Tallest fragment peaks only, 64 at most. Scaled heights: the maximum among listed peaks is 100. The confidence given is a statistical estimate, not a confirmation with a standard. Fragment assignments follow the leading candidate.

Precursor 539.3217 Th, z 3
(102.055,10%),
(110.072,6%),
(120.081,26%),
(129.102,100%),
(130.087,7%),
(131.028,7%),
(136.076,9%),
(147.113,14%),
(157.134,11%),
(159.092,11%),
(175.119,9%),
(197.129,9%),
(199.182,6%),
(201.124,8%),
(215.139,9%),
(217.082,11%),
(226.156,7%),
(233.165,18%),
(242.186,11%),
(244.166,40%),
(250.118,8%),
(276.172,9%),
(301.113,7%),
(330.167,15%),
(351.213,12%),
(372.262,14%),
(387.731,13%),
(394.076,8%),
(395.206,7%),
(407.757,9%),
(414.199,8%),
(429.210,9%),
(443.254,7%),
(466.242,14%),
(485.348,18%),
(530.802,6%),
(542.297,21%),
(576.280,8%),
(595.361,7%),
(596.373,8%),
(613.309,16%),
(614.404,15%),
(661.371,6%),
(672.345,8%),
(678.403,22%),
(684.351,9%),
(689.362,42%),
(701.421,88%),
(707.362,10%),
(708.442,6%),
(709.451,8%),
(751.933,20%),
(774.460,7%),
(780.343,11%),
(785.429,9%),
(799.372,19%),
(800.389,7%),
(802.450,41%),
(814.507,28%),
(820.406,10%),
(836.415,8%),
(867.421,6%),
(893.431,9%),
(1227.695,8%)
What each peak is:
immonium E	102.055
immonium F	120.081
y1-H2O	129.102
y1-NH3	130.087
y1	147.113
internal LS	201.124
internal SE	217.082
y2-H2O	226.156
a2	233.165
internal IK	242.186
y2	244.166
internal FK	276.172
internal NGE	301.113
internal LSE	330.167
y6^2+	351.213
y3	372.262
y7^2+	407.757
internal NGEI	414.199
internal KNGE	429.210
internal EILS	443.254
y4	485.348
y5-H2O	596.373
a6	661.371
b6-NH3	672.345
y12^2+	678.403
b6	689.362
y6	701.421
y13^2+	751.933
b7-NH3	785.429
b7	802.450
y7	814.507
y11	1227.695
Peptide: IFKNGEILSEIKPK (99%)
PTMs: none
Chemical formula: C75H126N18O21
Monoisotopic mass: 1614.9345 Da
Precursor error: +5.4 ppm
Intensity explained: 68%
Backbone bonds with an ion: 10 of 13
Protein match: Diadenylate cyclase (dacZ, Q6LX73)
Location: 289-302
Stretches of unproven order: N4-E6, S9-E10

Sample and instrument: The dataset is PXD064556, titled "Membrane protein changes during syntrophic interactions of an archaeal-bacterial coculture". The study's record names Nitratidesulfovibrio vulgaris str. Hildenborough and Methanococcus maripaludis S2. The sample: treatment: monoculture; material: whole cells; medium: CCMA medium, anaerobic, 37 °C; time: stationary phase. Protease: trypsin. Run on Orbitrap Exploris 480, fragmented with HCD.